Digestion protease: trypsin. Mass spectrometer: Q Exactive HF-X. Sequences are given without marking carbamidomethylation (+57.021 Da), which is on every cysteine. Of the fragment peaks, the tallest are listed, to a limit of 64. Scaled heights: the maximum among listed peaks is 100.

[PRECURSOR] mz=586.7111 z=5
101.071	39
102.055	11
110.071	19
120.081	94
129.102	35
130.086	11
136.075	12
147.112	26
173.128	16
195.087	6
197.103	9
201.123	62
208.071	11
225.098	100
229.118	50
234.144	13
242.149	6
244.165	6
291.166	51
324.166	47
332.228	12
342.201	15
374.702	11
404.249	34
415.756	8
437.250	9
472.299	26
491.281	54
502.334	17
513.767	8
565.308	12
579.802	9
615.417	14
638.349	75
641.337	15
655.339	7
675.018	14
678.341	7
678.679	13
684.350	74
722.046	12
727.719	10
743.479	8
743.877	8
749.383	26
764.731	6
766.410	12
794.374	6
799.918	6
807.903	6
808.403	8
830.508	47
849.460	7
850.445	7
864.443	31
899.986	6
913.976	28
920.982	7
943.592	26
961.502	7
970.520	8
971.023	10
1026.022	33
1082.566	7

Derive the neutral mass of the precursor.
Mass (neutral) 2928.519 Da, computed as (m/z − 1.00728) × 5.

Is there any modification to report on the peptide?
No, none to report.

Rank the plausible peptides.
1. SHVLQLTNHQVHRLEEELQFSLGSK (99%)

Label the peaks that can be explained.
b2 225.10 | Imm-F 120.08 | y6 638.35 | b17+++ 684.35 | internal-SL 201.12 | y5 491.28 | y3 291.17 | b3 324.17 | Imm-Q 101.07 | y1-H2O 129.10 | y4 404.25 | b17++ 1026.02 | y1 147.11 | y7-NH3 749.38 | Imm-H 110.07 | internal-SL-CO 173.13 | b16+++ 641.34 | y2 234.14 | b18+++ 722.05 | b5 565.31 | y7 766.41 | Imm-E 102.06 | y1-NH3 130.09 | y7-H2O++ 374.70 | a2 197.10 | b4 437.25 | b10++ 579.80 | b18++ 1082.57 | b16++ 961.50 | internal-LQ 242.15 | b19+++ 764.73

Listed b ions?
b2, b3, b4, b5, b10, b16, b17, b18 and b19.

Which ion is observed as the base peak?
m/z 225.098, ion b2, the first 2 residues (SH), charge 1+.